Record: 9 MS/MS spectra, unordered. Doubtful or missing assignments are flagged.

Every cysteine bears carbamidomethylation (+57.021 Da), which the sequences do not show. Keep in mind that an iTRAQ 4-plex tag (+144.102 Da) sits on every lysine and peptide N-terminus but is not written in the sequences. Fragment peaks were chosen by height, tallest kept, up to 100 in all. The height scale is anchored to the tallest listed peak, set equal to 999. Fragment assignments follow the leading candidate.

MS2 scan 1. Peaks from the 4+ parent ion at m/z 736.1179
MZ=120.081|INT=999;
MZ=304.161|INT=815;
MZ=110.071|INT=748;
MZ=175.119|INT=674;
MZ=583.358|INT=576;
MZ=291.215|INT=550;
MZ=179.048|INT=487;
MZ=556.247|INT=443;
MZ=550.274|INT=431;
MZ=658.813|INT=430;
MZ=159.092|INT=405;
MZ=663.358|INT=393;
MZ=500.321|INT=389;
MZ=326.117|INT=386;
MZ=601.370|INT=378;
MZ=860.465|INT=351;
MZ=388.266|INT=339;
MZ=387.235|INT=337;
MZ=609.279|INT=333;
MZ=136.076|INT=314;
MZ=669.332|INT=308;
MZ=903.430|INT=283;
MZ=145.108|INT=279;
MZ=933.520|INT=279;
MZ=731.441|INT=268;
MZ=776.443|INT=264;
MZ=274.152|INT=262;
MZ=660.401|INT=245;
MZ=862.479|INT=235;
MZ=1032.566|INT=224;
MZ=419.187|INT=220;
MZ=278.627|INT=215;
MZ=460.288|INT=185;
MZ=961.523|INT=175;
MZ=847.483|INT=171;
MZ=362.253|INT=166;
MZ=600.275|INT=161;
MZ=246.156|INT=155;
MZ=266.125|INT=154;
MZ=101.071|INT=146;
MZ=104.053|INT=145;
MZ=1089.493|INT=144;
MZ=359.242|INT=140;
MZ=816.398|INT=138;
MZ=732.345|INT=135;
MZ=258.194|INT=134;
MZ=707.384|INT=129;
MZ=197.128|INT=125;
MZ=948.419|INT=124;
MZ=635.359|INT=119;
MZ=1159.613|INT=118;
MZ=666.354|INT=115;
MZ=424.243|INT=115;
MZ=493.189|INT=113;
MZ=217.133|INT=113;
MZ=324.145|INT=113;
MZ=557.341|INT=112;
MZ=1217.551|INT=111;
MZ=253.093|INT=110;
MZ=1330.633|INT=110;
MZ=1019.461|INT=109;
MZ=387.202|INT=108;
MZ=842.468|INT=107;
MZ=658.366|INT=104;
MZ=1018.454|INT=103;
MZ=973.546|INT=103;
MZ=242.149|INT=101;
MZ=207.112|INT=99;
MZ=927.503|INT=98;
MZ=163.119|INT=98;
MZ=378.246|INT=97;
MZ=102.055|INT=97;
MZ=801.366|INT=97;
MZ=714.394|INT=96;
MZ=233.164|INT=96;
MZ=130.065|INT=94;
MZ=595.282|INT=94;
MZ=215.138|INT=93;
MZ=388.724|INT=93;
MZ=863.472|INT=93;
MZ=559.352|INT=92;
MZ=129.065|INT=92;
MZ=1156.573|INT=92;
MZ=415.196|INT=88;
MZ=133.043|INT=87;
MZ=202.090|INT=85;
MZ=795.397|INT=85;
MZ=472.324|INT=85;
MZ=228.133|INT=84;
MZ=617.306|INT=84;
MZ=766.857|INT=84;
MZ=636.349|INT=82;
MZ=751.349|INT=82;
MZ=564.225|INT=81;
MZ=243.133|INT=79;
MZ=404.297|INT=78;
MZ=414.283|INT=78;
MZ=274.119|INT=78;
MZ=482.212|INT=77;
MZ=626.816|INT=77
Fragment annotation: no assignments
Interpretation: unassigned

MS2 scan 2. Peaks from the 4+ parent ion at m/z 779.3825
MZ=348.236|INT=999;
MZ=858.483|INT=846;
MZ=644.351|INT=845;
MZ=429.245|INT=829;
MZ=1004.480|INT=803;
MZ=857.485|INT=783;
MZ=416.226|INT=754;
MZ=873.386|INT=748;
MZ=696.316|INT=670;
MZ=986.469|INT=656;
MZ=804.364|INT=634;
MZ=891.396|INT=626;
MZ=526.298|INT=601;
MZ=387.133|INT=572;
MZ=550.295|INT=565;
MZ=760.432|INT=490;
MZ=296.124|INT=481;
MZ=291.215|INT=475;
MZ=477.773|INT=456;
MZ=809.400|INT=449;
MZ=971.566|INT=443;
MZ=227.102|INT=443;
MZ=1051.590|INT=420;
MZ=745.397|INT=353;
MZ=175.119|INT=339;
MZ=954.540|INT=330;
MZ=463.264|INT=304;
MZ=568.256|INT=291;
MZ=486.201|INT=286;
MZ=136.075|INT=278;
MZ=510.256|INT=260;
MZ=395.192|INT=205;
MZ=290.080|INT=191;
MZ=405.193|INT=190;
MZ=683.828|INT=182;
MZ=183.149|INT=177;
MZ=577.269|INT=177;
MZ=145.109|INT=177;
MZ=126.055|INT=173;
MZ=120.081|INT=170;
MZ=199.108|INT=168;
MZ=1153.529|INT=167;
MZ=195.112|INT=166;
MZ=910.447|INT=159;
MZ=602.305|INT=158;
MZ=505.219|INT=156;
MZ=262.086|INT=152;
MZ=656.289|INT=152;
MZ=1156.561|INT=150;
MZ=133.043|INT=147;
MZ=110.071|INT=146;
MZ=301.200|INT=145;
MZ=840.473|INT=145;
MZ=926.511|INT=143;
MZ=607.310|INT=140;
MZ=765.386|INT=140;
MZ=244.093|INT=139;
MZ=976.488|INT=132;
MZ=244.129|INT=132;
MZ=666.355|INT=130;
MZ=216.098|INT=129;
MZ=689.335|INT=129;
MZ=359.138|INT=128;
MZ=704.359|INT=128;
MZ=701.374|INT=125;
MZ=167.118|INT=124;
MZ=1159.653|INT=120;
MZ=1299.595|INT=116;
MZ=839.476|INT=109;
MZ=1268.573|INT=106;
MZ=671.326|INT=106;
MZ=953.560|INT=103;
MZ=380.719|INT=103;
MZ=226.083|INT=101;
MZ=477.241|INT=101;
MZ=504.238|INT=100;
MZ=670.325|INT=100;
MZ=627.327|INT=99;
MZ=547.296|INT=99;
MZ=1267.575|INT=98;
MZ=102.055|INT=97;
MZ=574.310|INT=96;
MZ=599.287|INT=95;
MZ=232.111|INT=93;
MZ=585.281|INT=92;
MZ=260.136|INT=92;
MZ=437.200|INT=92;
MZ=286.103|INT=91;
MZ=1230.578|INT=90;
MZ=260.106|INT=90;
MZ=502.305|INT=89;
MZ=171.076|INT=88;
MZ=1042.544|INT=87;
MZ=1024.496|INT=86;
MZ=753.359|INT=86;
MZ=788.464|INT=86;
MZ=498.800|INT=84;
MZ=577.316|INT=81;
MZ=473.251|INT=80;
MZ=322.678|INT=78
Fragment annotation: no assignments
Interpretation: no reliable match

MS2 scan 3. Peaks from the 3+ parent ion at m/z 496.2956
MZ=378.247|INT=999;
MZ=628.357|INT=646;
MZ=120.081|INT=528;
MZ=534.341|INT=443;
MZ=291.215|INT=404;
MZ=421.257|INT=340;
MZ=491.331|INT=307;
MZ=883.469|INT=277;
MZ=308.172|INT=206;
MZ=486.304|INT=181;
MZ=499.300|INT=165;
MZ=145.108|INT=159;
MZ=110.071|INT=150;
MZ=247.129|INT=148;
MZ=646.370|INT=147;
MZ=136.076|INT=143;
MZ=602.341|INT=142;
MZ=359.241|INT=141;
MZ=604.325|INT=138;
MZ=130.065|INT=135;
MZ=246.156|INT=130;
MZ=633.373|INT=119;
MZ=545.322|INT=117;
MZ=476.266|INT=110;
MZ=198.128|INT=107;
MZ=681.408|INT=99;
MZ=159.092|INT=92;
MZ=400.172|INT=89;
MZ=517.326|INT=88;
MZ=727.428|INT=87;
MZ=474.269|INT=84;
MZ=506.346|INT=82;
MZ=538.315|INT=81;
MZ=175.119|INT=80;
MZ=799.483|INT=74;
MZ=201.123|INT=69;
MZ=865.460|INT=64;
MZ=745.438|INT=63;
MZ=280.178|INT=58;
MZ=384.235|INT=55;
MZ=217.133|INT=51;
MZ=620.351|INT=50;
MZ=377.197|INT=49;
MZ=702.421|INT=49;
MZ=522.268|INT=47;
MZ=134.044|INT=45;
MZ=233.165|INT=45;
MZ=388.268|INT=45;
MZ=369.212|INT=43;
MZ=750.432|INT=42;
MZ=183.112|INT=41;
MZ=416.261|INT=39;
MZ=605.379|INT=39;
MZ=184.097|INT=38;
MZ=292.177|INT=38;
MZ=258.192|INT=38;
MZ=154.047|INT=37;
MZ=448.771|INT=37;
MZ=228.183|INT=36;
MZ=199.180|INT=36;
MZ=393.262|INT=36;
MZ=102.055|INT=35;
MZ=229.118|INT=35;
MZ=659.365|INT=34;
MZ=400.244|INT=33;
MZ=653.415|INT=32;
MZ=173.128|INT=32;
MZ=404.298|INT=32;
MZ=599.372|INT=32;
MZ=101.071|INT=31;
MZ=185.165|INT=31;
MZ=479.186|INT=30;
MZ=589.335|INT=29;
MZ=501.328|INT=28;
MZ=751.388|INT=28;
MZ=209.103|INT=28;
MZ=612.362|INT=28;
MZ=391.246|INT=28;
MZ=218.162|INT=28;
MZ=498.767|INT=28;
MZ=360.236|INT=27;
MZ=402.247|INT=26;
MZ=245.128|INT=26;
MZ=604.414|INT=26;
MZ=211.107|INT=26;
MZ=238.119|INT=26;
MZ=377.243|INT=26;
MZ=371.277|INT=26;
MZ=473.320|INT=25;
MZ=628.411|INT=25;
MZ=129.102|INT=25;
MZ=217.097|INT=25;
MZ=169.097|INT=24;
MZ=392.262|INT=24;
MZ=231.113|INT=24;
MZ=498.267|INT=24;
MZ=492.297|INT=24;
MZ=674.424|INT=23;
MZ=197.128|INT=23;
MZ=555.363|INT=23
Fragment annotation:
291.22 y1
378.25 y2
491.33 y3
604.41 y4
308.17 b1
421.26 b2
534.34 b3
681.41 b4
883.47 b6
360.24 y2-H2O
473.32 y3-H2O
702.42 y5-NH3
750.43 b5-H2O
865.46 b6-H2O
280.18 a1
393.26 a2
506.35 a3
653.42 a4
173.13 IS-CO internal
183.11 IS-H2O internal
201.12 IS internal
229.12 DL internal
120.08 imm F
136.08 imm Y
145.11 intact tag
Interpretation: YILFSDLISK - 0.98
Elemental formula: C66[13C]6H115N13[15N]2O18 | Bonds covered: 8 of 9 | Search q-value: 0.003 | Organism: Mus musculus

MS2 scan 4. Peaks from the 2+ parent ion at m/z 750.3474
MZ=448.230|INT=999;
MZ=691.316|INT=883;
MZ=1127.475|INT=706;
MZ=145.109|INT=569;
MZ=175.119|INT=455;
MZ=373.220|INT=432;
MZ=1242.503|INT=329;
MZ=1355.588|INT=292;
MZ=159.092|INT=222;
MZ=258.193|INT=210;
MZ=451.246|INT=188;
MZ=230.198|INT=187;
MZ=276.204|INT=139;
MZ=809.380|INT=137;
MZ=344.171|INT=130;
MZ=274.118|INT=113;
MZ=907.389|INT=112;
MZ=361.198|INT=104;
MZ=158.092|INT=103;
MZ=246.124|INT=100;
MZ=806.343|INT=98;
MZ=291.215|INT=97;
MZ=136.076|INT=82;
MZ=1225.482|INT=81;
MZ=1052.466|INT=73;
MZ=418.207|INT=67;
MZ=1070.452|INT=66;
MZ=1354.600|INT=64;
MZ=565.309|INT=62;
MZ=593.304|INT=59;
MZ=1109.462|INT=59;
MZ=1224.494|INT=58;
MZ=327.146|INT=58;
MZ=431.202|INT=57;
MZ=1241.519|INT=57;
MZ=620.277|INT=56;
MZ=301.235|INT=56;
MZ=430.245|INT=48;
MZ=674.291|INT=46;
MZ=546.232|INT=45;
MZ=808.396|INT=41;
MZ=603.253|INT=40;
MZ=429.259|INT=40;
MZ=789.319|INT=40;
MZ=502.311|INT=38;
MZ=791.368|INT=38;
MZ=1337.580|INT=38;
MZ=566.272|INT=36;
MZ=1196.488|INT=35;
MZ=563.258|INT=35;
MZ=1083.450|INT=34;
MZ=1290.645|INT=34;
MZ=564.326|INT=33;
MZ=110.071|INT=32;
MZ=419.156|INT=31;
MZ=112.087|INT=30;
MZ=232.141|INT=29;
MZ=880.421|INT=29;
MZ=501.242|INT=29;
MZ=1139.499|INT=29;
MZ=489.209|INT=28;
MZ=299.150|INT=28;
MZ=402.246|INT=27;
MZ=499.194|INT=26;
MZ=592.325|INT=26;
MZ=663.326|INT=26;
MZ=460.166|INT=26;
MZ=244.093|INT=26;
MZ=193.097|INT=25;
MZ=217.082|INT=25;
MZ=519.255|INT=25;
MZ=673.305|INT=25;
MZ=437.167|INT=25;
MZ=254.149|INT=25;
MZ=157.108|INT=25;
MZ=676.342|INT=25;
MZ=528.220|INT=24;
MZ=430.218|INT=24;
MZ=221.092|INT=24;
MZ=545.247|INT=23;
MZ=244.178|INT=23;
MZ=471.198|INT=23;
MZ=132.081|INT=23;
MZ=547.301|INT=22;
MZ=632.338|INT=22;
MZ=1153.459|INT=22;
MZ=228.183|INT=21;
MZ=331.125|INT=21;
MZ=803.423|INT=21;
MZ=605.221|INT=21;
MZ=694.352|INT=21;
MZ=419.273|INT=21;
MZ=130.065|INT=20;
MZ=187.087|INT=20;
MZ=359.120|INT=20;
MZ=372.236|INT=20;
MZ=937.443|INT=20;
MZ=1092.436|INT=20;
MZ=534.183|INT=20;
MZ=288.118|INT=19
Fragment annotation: no assignments
Interpretation: unassigned

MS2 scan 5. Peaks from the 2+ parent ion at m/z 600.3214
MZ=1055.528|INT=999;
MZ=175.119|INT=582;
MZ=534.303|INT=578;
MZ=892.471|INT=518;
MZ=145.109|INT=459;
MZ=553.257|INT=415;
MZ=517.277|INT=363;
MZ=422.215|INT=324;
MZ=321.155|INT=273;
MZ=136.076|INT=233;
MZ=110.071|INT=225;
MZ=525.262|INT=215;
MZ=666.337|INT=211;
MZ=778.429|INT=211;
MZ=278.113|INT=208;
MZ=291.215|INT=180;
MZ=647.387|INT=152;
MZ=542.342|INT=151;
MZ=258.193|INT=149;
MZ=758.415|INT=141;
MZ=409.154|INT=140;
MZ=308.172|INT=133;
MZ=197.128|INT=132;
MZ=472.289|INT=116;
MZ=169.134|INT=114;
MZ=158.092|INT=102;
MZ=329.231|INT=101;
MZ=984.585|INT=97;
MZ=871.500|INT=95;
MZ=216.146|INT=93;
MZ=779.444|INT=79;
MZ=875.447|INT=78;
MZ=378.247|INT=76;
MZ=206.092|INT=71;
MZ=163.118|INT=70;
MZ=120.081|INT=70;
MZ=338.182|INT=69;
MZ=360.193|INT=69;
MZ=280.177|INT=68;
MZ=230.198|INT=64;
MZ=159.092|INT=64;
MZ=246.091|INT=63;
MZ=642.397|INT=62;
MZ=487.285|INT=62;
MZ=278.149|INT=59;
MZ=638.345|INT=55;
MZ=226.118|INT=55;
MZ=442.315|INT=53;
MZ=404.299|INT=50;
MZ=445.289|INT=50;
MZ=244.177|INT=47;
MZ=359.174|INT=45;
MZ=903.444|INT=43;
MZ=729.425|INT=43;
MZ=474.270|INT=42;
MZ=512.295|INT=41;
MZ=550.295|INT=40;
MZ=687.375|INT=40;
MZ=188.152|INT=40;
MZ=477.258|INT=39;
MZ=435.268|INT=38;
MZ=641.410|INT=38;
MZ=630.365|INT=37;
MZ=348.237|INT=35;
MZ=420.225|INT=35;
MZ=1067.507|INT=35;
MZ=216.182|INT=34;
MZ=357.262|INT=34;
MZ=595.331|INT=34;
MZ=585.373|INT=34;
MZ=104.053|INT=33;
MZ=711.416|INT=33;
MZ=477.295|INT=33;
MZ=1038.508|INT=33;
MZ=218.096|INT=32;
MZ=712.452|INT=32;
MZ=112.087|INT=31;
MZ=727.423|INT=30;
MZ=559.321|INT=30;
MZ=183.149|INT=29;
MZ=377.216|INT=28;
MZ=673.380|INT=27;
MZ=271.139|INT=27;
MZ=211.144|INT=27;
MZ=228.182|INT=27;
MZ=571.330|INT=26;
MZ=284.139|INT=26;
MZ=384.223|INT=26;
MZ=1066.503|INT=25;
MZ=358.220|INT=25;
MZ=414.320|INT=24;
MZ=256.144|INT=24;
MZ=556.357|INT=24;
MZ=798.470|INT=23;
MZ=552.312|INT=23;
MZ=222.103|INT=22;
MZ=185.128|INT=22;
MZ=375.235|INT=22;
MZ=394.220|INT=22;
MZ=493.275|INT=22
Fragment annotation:
175.12 y1
338.18 y2
534.30 y4
647.39 y5
778.43 y6
892.47 y7
308.17 b1
422.22 b2
553.26 b3
666.34 b4
158.09 y1-NH3
321.16 y2-NH3
420.23 y3-NH3
517.28 y4-NH3
630.37 y5-NH3
875.45 y7-NH3
280.18 a1
394.22 a2
525.26 a3
638.35 a4
169.13 PV-CO internal
183.15 IP-CO internal
197.13 PV internal
211.14 IP internal
218.10 NM-CO internal
246.09 NM internal
359.17 NMI internal
360.19 PVY internal
104.05 imm M
112.09 imm R-NH3
136.08 imm Y
145.11 intact tag
Interpretation: YNMIPVYR - 0.85; else anything else - 0.15
Elemental formula: C53[13C]3H86N13[15N]O13S | Bonds covered: 6 of 7 | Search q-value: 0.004 | Organism: Mus musculus

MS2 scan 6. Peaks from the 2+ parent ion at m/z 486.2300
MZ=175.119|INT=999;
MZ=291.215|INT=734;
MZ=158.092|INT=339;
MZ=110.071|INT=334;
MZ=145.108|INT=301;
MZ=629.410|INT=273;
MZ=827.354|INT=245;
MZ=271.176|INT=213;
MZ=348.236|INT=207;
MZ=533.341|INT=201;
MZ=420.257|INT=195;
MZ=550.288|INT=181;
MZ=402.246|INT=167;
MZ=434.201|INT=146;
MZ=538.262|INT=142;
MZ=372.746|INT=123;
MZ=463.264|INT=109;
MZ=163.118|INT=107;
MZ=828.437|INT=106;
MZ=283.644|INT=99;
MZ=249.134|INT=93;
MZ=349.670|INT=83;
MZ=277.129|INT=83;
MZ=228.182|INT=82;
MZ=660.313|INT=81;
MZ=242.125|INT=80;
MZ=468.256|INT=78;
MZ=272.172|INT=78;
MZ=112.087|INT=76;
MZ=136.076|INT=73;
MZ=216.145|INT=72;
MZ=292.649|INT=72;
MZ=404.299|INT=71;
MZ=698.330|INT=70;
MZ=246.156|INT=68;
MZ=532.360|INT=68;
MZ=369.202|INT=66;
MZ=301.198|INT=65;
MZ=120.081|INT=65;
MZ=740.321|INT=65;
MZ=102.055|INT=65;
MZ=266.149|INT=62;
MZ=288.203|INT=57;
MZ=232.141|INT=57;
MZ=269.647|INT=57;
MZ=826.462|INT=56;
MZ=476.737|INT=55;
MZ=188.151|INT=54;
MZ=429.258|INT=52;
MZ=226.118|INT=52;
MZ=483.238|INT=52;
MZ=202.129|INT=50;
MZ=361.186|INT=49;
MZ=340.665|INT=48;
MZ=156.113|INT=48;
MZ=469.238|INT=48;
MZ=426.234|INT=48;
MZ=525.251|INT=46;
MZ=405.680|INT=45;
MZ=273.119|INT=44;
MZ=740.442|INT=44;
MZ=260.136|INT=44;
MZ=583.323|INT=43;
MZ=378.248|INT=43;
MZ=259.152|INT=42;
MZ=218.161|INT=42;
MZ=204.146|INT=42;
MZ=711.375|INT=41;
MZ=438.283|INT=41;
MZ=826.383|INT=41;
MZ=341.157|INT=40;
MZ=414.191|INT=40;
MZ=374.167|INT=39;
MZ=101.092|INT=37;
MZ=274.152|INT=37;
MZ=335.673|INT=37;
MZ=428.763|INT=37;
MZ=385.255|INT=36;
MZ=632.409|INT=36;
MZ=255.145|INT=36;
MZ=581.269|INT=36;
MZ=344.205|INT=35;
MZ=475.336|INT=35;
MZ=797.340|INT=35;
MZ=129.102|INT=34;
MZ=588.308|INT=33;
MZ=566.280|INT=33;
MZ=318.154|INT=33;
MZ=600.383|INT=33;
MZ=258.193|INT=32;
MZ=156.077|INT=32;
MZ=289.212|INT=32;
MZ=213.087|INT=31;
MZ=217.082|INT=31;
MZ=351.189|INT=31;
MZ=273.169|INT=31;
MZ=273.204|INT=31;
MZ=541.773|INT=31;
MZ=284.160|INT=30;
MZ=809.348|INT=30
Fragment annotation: no assignments
Interpretation: not identified

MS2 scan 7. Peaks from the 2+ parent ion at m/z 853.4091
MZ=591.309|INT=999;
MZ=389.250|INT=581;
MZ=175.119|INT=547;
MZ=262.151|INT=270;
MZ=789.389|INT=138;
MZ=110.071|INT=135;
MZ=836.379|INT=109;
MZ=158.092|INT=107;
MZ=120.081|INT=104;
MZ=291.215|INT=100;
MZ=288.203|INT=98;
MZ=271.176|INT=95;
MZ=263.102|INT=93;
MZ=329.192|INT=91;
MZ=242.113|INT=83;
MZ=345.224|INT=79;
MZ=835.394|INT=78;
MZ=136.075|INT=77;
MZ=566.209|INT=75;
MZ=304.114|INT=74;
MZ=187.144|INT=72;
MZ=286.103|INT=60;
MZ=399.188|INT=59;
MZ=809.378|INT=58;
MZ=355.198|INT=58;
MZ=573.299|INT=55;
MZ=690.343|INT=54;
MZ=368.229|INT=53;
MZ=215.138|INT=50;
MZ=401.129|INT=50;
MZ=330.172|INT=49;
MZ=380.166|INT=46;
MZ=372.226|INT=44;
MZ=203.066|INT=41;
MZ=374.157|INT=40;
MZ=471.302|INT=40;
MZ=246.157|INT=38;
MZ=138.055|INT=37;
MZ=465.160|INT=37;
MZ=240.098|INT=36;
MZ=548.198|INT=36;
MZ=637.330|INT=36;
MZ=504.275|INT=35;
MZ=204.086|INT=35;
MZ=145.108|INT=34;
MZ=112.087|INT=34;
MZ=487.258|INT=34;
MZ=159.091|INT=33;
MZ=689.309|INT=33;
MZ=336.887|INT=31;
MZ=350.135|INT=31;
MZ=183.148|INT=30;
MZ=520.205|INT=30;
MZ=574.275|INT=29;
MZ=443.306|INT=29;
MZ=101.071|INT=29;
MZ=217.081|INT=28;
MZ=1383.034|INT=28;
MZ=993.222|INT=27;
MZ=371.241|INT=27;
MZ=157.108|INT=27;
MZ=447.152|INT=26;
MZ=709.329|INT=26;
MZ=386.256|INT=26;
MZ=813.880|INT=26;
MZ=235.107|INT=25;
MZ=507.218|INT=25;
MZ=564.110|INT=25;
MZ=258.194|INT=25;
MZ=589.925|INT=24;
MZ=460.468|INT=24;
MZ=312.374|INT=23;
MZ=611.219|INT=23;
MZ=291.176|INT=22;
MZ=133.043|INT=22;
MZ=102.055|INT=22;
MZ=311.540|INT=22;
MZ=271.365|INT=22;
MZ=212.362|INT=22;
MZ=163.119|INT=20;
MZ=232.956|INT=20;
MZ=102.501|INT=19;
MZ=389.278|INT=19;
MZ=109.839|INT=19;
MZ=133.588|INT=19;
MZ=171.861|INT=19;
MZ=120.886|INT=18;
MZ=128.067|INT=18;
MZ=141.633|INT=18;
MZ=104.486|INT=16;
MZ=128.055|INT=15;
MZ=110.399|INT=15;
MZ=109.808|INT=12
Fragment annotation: no assignments
Interpretation: unknown

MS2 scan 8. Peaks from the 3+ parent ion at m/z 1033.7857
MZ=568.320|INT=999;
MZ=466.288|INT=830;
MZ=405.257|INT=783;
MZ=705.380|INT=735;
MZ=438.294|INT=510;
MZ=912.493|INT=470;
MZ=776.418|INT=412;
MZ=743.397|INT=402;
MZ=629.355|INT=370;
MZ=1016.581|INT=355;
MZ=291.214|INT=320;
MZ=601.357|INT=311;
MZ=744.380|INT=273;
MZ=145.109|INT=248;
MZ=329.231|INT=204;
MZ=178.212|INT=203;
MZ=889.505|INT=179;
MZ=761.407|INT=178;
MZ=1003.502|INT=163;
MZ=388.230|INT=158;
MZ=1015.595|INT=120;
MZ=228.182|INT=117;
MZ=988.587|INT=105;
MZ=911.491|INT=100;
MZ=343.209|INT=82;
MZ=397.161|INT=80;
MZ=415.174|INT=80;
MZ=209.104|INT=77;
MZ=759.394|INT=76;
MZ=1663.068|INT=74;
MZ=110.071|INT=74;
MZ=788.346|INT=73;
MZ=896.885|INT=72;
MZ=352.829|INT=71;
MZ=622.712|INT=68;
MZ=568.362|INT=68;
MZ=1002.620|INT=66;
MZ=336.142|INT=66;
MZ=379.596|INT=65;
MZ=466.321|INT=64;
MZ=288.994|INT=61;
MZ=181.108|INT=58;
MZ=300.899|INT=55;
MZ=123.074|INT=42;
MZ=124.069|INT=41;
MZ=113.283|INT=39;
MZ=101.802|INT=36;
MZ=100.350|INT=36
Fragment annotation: no assignments
Interpretation: none found

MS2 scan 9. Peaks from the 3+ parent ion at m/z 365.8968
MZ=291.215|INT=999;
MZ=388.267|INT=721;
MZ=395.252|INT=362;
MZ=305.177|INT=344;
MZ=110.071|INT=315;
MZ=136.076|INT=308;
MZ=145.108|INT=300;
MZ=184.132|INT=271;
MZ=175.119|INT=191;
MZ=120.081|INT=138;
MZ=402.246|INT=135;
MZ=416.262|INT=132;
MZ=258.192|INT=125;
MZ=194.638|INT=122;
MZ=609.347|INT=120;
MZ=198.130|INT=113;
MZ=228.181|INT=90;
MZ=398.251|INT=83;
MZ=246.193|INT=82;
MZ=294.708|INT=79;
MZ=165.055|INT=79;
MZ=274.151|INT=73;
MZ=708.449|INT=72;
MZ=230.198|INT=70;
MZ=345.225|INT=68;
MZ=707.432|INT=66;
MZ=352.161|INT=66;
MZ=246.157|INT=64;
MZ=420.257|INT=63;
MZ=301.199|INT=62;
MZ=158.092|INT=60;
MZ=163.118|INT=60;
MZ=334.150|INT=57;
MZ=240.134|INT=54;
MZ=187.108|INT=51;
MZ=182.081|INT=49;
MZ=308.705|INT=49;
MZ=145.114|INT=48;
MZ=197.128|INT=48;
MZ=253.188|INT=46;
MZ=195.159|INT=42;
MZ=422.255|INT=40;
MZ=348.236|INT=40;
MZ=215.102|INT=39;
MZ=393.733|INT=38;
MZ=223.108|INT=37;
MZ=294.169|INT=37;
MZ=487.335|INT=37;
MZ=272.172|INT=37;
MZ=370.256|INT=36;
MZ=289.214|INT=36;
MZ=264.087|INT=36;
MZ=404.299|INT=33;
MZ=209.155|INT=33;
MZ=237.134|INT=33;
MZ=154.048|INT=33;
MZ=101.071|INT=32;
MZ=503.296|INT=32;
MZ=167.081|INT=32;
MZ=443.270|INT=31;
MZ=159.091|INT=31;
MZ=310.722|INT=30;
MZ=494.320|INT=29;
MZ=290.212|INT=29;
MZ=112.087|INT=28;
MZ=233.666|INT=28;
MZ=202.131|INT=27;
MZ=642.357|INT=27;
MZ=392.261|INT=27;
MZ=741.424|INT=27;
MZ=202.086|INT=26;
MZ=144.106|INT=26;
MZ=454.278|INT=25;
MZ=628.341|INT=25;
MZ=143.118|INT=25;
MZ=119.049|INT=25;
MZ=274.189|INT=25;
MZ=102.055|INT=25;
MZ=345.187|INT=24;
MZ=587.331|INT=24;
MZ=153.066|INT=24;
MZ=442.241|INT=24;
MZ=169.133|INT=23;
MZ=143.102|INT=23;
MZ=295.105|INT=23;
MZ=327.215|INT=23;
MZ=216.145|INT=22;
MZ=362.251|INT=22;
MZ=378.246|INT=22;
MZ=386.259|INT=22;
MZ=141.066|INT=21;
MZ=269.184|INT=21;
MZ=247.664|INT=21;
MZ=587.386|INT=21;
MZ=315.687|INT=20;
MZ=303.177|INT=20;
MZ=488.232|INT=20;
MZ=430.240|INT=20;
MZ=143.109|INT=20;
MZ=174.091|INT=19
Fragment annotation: no assignments
Interpretation: none found

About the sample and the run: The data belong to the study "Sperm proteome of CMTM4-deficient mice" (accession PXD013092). Sample from Mus musculus. Recorded for this sample: material: sperm; itraq mix: Cmtm4 knockout and wild type. Enzyme used for proteolysis: trypsin. Mass spectrometer used: Q Exactive.